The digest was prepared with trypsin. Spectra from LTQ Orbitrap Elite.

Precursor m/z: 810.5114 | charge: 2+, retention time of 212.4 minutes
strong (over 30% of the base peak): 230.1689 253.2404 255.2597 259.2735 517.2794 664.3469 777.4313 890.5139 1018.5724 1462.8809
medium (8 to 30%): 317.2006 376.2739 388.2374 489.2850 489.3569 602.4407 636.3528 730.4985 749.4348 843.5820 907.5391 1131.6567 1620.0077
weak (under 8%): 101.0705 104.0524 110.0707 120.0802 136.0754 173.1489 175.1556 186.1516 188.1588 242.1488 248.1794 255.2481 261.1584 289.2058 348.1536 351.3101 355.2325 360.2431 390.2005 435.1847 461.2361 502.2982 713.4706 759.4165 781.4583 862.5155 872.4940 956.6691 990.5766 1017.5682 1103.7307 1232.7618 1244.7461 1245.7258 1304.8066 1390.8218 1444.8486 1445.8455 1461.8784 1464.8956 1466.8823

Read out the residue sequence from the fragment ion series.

The precursor sits at m/z 810.5114 with charge 2+, so the neutral mass is 1619.008 Da.

y series, read from the C-terminus, beginning at water plus a proton (19.018):
y1 376.2739: +357.2561 = K(+229.16)
y2 489.3569: +113.0830 = L/I
y3 602.4407: +113.0838 = L/I
y4 730.4985: +128.0578 = Q
y5 843.5820: +113.0835 = L/I
y6 956.6691: +113.0871 = L/I
y7 1103.7307: +147.0616 = F
From the end of the y ladder to the whole peptide (MH+): 516.28 = a gap that fits M + R, or T + W, after taking off the terminal +229.16 (order open)

The b series is read from the N-terminus and starts from a proton (1.007):
b1 317.2006: +316.1933 = S with the terminal +229.16
b2 388.2374: +71.0368 = A
b3 517.2794: +129.0420 = E
b4 664.3469: +147.0675 = F
b5 777.4313: +113.0844 = L/I
b6 890.5139: +113.0826 = L/I
b7 1018.5724: +128.0585 = Q
b8 1131.6567: +113.0843 = L/I
b9 1244.7461: +113.0894 = L/I
Gap between the last b ion and the whole peptide (MH+, less water): 357.26 = K(+229.16)

(tmt)-SAEFLLQLLK(tmt), calculated mass 1619.006 Da, is the peptide that was matched. The steps do not tell L from I, so the letters chosen there are not shown by the ladders.

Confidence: high, 99%
Fragment matches: 101.0705 imm(Q), 120.0802 imm(F), 230.1689 tag ion, 242.1488 internal LQ, 261.1584 internal FL, 289.2058 a1, 317.2006 b1, 348.1536 internal AEF, 355.2325 internal LLQ, 360.2431 a2, 376.2739 y1, 388.2374 b2, 390.2005 internal EFL, 461.2361 internal AEFL, 489.2850 a3, 489.3569 y2, 502.2982 internal FLLQ, 517.2794 b3, 602.4407 y3, 636.3528 a4, 664.3469 b4, 713.4706 y4-NH3, 730.4985 y4, 749.4348 a5, 759.4165 b5-H2O, 777.4313 b5, 843.5820 y5, 862.5155 a6, 890.5139 b6, 956.6691 y6, 990.5766 a7, 1018.5724 b7, 1103.7307 y7, 1131.6567 b8, 1244.7461 b9, 1620.0077 precursor